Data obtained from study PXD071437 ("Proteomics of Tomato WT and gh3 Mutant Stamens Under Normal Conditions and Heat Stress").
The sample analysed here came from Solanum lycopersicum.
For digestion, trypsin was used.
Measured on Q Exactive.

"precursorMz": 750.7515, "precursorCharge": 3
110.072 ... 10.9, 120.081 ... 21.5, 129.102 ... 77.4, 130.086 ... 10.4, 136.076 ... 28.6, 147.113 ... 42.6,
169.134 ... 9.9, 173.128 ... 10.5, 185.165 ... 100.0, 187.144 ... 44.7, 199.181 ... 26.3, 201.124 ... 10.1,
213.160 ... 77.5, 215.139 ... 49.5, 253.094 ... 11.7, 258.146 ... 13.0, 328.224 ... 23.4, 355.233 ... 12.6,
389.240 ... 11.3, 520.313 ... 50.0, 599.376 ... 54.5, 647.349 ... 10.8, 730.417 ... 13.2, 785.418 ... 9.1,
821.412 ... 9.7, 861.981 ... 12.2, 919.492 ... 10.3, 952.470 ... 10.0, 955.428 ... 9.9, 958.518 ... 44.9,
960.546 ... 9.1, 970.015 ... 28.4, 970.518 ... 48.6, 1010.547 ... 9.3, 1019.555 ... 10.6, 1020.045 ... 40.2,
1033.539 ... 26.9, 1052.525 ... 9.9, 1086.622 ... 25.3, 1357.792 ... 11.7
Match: VLVTDHDISAIKDIMPLLEK
Confidence: confident, 99%
Monoisotopic mass: 2249.2341 Da; Mass error: -0.6 ppm; Matched intensity: 60%; Protein: RuBisCO large subunit-binding protein subunit alpha, chloroplastic (LOC101265242, A0A3Q7H376)
Fragment matches:
| m/z | ion |
|---|---|
| 185.165 | a2 |
| 213.160 | b2 |
| 129.102 | y1-H2O |
| 599.376 | y5 |
| 970.518 | y17++ 13C |
| 147.113 | y1 |
| 970.015 | y17++ |
| 1033.539 | b10-H2O |
| 1086.622 | y9 |
| 730.417 | y6 |
| 258.146 | y2-H2O |
| 861.981 | y15++ |
| 253.094 | internal DH |
| 389.240 | y3 |
| 110.072 | H immonium |
| 647.349 | b6-H2O |
| 1019.555 | y18++ |
| 173.128 | internal VT-CO |
| 130.086 | y1-NH3 |
| 919.492 | y16++ |
| 201.124 | internal VT |
| 1010.547 | y18-H2O++ |